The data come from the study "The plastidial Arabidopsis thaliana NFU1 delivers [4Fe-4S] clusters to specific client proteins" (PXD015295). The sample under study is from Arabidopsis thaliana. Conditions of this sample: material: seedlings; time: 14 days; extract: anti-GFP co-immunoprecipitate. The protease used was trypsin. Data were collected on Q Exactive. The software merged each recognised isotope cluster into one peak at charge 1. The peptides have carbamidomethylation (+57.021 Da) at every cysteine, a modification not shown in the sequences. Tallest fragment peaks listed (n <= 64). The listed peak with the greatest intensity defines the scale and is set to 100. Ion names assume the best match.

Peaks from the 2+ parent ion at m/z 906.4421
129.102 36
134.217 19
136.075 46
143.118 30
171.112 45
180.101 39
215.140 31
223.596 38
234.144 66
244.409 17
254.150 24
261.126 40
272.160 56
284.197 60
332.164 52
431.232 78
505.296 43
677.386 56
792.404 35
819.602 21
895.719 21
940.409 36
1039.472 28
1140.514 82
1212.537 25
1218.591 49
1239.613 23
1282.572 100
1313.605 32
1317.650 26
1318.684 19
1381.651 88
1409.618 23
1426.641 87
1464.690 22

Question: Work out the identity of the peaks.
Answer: 129.10 y(1)-H2O, 143.12 a(2), 171.11 b(2), 215.14 internal-TI, 234.14 y(2), 254.15 internal-GTI-H2O, 261.13 internal-IM[Oxidation], 272.16 internal-GTI, 284.20 b(3), 332.16 internal-AIM[Oxidation], 431.23 b(4), 505.30 y(5), 677.39 y(7), 792.40 y(8), 1282.57 y(12), 1317.65 y(13)-CH4SO, 1381.65 y(13), 1464.69 y(14)-CH4SO

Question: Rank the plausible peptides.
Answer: VAIM[Oxidation]VDDM[Oxidation]IDTAGTISK
Confidence in the match: firm, 99%

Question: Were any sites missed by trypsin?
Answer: No missed sites.

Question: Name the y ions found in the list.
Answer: y2, y5, y7, y8, y12 and y13.